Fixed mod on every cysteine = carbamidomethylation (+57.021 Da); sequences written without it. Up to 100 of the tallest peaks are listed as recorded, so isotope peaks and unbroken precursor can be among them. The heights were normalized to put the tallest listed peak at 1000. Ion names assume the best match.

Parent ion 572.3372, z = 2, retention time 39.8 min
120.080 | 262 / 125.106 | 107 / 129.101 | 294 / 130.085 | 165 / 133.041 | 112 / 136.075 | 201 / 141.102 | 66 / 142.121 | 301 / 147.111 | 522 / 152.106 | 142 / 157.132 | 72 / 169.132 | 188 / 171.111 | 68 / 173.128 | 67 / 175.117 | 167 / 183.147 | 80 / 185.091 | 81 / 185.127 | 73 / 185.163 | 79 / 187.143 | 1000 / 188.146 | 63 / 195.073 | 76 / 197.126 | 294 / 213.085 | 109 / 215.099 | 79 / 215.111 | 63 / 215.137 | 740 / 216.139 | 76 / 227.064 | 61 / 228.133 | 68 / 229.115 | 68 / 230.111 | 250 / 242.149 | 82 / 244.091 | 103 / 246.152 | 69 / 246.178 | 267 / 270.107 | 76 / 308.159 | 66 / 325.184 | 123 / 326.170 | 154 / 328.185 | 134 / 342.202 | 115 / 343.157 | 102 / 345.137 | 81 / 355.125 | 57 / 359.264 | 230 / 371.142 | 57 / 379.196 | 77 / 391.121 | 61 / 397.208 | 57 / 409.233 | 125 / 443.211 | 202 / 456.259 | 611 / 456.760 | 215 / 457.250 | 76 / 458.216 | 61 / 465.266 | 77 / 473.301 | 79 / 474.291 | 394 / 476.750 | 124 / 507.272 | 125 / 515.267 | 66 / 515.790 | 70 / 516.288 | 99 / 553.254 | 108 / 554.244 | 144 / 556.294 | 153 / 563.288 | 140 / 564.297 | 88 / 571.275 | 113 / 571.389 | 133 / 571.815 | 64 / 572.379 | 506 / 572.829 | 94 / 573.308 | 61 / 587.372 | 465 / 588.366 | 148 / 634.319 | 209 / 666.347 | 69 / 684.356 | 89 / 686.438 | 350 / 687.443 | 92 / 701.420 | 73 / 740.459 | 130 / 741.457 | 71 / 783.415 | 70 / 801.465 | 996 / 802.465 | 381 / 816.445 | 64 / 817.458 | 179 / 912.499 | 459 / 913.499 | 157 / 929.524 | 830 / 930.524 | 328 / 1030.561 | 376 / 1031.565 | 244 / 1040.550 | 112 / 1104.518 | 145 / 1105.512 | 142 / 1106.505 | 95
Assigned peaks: 147.111 (y1 +K), 246.178 (y2 +V), 359.264 (y3 +I), 474.291 (y4 +D), 587.372 (y5 +L), 686.438 (y6 +V), 801.465 (y7 +D), 929.524 (y8 +Q), 465.266 (y8(2+)), 1030.561 (y9 +T), 515.790 (y9(2+)), 215.137 (b2 +LT), 458.216 (b4 +QD), 129.101 (y1-H2O), 130.085 (y1-NH3), 912.499 (y8-NH3), 456.259 (y8-H2O(2+)), 507.272 (y9-NH3(2+)), 197.126 (b2-H2O), 325.184 (b3-H2O), 326.170 (b3-NH3), 187.143 (a2), 215.099 (internal DV), 229.115 (internal LD), 230.111 (internal TQ), 244.091 (internal QD), 328.185 (internal DVL), 342.202 (internal LDI), 343.157 (internal QDV), 345.137 (internal TQD), 443.211 (internal DVLD), 188.146 (a2+i), 216.139 (b2+i), 456.760 (y8-H2O(2+)+i), 687.443 (y6+i), 802.465 (y7+i), 913.499 (y8-NH3+i), 930.524 (y8+i), 1031.565 (y9+i)
Possible peptides:
  LTQDVLDIVK (very strong)
Precursor mass error: +4.5 ppm | Explained intensity: 62% | Bond coverage: 9 of 9 | Residues whose order the peaks leave open: none

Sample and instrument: The protease here was trypsin. Instrument: Orbitrap Exploris 480 (fragmentation by HCD).